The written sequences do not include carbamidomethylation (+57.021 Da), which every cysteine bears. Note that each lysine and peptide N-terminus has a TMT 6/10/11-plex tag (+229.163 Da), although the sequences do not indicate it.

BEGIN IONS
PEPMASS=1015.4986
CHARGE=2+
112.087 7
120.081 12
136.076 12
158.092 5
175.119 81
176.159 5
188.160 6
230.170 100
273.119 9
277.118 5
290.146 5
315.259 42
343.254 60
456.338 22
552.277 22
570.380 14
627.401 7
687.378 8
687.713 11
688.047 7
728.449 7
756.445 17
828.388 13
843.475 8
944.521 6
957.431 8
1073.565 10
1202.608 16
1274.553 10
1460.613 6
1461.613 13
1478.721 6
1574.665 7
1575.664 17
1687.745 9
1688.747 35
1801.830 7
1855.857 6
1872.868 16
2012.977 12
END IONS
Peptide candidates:
#1 ILNGESTEEFEYVDR: 99%
Modifications: only the fixed ones
Molecular formula: C86[13C]4H137N20[15N]O32
Monoisotopic mass: 2028.9843 Da
Share of listed intensity explained: 79%
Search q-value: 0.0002
Order taken from the database: F10-E11, Y12-V13
Peak assignments: imm R-NH3 (112.09) | imm F (120.08) | imm Y (136.08) | y1-NH3 (158.09) | y1 (175.12) | cleaved tag (230.17) | y2-NH3 (273.12) | int(EF) (277.12) | y2 (290.15) | a1 (315.26) | b1 (343.25) | b2 (456.34) | y4 (552.28) | b3 (570.38) | b4 (627.40) | a5 (728.45) | b5 (756.45) | y6 (828.39) | b6 (843.48) | b7 (944.52) | y7 (957.43) | b8 (1073.57) | b9 (1202.61) | y10 (1274.55) | y12 (1460.61) | b11 (1478.72) | y13 (1574.67) | y14 (1687.75)

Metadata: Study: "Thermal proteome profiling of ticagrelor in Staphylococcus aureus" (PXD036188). The sample under study is from Staphylococcus aureus. Experimental condition: tmt mix: ticagrelor doses and temperatures (2D thermal proteome profiling). The protease here was trypsin. Acquisition was done on Q Exactive.